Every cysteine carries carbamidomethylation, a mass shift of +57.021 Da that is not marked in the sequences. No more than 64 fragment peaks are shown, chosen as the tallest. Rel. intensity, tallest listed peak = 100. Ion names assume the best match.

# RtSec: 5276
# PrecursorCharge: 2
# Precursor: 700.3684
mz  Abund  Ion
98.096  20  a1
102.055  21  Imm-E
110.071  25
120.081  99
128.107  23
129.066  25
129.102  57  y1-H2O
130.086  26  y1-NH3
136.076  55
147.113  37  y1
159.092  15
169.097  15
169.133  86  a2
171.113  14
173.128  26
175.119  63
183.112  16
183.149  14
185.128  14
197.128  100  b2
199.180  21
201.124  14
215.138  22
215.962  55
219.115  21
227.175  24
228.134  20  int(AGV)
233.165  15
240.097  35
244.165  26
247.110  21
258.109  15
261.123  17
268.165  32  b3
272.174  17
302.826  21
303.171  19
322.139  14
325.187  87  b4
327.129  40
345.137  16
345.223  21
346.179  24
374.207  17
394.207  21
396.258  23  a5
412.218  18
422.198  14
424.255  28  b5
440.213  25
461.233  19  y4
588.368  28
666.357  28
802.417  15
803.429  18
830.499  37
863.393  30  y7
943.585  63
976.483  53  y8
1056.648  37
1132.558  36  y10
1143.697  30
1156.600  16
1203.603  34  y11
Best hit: (+26)-VAAGVLCELAQDK - 0.85
Modified residues: an acetaldehyde adduct on the N-terminus
Calculated mass: 1398.7177 Da
Intensity explained: 37%
Cleavages seen: 7 of 12
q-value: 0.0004
Order not fixed by the main ion series: V1-A2, C7-L9, A10-D12

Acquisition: Sample: Mus musculus. Conditions of this sample: strain: C57BL/6; material: jejunum enterocytes. Proteolytic enzyme: trypsin. Peptide fragmentation: HCD.